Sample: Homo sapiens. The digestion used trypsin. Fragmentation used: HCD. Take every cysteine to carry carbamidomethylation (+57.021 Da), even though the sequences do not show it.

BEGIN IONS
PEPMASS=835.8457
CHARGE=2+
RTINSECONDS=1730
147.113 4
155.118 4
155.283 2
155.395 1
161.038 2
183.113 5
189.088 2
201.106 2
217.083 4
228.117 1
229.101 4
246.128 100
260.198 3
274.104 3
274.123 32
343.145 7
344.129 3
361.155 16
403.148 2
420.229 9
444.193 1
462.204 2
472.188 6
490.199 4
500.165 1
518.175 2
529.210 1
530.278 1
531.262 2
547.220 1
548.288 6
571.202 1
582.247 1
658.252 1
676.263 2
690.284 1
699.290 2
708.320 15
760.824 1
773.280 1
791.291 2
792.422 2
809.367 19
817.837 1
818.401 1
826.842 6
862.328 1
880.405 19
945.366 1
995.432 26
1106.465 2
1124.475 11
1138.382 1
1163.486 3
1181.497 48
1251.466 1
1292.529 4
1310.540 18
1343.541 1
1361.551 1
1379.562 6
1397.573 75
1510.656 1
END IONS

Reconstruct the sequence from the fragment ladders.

Neutral precursor mass: 1669.677 Da, from m/z 835.8457 at charge 2+.

y series (read from the C-terminus; start 19.018, water plus a proton):
y1 147.113: +128.095 = K
y2 260.198: +113.085 = L/I
y3 420.229: +160.031 = C(+57.02)
y4 548.288: +128.059 = Q
y5 708.320: +160.032 = C(+57.02)
y6 809.367: +101.047 = T
y7 880.405: +71.038 = A
y8 995.432: +115.027 = D
y9 1124.475: +129.043 = E
y10 1181.497: +57.022 = G
y11 1310.540: +129.043 = E
y12 1397.573: +87.033 = S
y13 1510.656: +113.083 = L/I
From: last y ion; to: whole peptide (MH+); difference: 160.03 = C(+57.02)

In the b series, reading runs from the N-terminus and begins at a proton (1.007):
b2 274.123: +273.116 = tentatively C(+57.02) + L/I, or S + W, order unknown
b3 361.155: +87.032 = S
b4 490.199: +129.044 = E
b5 547.220: +57.021 = G
b6 676.263: +129.043 = E
b7 791.291: +115.028 = D
b8 862.328: +71.037 = A
b 1251.466: +389.138 = a stretch of undetermined residues
MH+ - H2O - last b ion: 401.21 = a stretch of undetermined residues

For the matched peptide, CISEGEDATCQCLK, the calculated mass is 1669.675 Da. Telling L from I takes more than these masses.

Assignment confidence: 99%
Ions assigned: {"a2": 246.128, "y12": 1397.573, "y10": 1181.497, "b2": 274.123, "y8": 995.432, "y7": 880.405, "y6": 809.367, "y11": 1310.540, "b3": 361.155, "y5": 708.320, "y9": 1124.475, "y3": 420.229, "b3-H2O": 343.145, "b4-H2O": 472.188, "parent-H2O 2+": 826.842, "y4": 548.288, "y12-H2O": 1379.562, "y11-H2O": 1292.529, "int(SE)": 217.083, "b4": 490.199, "y1": 147.113, "int(SEG)": 274.104, "y10-H2O": 1163.486, "y2": 260.198, "y12 2+": 699.290, "y4-NH3": 531.262, "b7": 791.291, "b6": 676.263, "int(SEGE)": 403.148, "y9-H2O": 1106.465, "int(SE-CO)": 189.088, "a4": 462.204, "b11": 1251.466, "b5": 547.220, "b6-H2O": 658.252, "y4-H2O": 530.278, "b8": 862.328, "b9-H2O": 945.366, "y12-H2O 2+": 690.284, "b7-H2O": 773.280, "y13": 1510.656, "b5-H2O": 529.210, "y10-H2O 2+": 582.247}